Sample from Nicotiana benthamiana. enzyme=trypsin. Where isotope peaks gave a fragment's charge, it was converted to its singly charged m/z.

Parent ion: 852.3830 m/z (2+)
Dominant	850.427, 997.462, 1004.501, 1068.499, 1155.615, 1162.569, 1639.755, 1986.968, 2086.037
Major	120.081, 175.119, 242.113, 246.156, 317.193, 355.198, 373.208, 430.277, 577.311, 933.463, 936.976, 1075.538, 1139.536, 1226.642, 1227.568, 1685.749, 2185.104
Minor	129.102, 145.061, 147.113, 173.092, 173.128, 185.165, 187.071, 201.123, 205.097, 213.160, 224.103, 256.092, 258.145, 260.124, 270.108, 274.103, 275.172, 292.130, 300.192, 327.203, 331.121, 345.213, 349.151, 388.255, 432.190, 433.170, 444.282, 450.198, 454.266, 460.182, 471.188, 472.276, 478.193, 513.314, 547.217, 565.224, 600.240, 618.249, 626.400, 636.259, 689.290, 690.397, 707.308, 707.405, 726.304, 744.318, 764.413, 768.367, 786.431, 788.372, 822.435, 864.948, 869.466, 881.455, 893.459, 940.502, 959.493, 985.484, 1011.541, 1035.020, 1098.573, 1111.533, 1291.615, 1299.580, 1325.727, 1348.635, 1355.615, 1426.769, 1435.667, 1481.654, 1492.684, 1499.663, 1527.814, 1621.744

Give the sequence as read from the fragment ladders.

With a charge of 2+, the precursor at m/z 852.3830 amounts to 1702.751 Da as a neutral molecule.

y ladder (C-terminus first), start = water + proton (19.018):
y1 175.119: +156.101 = R
y2 246.156: +71.037 = A
y3 317.193: +71.037 = A
y4 430.277: +113.084 = L/I
y5 577.311: +147.034 = M(+15.99)
y6 690.397: +113.086 = L/I
y7 850.427: +160.030 = C(+57.02)
y8 997.462: +147.035 = M(+15.99)
y9 1068.499: +71.037 = A
y10 1139.536: +71.037 = A
y12 1355.615: +216.079 = a mass that would fit D + T, or E + S
y14 1499.663: +144.048 = a mass that would fit G + S
What is left from the last y ion to MH+: 204.10 = a mass that would fit F + G

Reading from the N-terminal end, the b series starts at a proton (1.007):
b2 205.097: +204.090 = a mass that would fit F + G
b3 292.130: +87.033 = S
b4 349.151: +57.021 = G
b5 478.193: +129.042 = E
b6 565.224: +87.031 = S
b7 636.259: +71.035 = A

So far the sequence reads {204.090}SGESAAM(ox)C(cam)LM(ox)LAAR, with masses in place of the unread parts. Mass does not tell L from I, so L stands for either.

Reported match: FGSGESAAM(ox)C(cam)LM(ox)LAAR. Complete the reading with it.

Gap 204.090 -> FG (204.090)
Peptide mass: 1702.748 Da (calculated).

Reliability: 0.99
Fragment ions: 120.081 [imm. F]; 175.119 [y1]; 205.097 [b2]; 246.156 [y2]; 256.092 [SGE-H2O internal]; 274.103 [SGE internal]; 292.130 [b3]; 317.193 [y3]; 349.151 [b4]; 430.277 [y4]; 450.198 [a5]; 460.182 [b5-H2O]; 478.193 [b5]; 513.314 [y5-CH4SO]; 547.217 [b6-H2O]; 565.224 [b6]; 577.311 [y5]; 618.249 [b7-H2O]; 626.400 [y6-CH4SO]; 636.259 [b7]; 689.290 [b8-H2O]; 690.397 [y6]; 786.431 [y7-CH4SO]; 850.427 [y7]; 933.463 [y8-CH4SO]; 997.462 [y8]; 1004.501 [y9-CH4SO]; 1068.499 [y9]; 1075.538 [y10-CH4SO]; 1139.536 [y10]; 1162.569 [y11-CH4SO]; 1291.615 [y12-CH4SO]; 1348.635 [y13-CH4SO]; 1355.615 [y12]; 1435.667 [y14-CH4SO]; 1481.654 [y14-H2O]; 1492.684 [y15-CH4SO]; 1499.663 [y14]